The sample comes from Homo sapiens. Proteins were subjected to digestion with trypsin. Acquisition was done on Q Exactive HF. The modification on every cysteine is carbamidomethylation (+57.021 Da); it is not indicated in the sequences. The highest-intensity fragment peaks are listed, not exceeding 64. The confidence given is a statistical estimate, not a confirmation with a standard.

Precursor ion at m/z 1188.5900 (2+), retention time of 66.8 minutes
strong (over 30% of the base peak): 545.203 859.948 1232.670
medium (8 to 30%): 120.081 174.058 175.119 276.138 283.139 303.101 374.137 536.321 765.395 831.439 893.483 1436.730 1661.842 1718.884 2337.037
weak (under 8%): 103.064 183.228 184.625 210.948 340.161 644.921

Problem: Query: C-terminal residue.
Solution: Arginine (R).

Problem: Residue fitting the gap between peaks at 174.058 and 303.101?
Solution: The match is glutamate (E): gap 129.043, residue mass 129.043.

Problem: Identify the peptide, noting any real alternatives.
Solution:
1. [Acetyl]-MEANGLGPQGFPELKNDTFLR [99%]

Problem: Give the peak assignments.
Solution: [(120.08, "imm. F"), (174.06, "b(1)"), (175.12, "y(1)"), (283.14, "int(GPQ)"), (303.10, "b(2)"), (340.16, "int(GPQG)"), (374.14, "b(3)"), (536.32, "y(4)"), (545.20, "b(5)"), (765.40, "y(6)"), (831.44, "y(14)^2"), (859.95, "y(15)^2"), (893.48, "y(7)"), (1232.67, "y(10)"), (1436.73, "y(12)"), (1661.84, "y(14)"), (1718.88, "y(15)")]

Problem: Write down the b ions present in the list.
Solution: b1, b2, b3 and b5.

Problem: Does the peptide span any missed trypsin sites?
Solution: The peptide has 1, after K15.

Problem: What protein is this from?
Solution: Uroporphyrinogen decarboxylase (UROD, P06132), residues 1 to 21.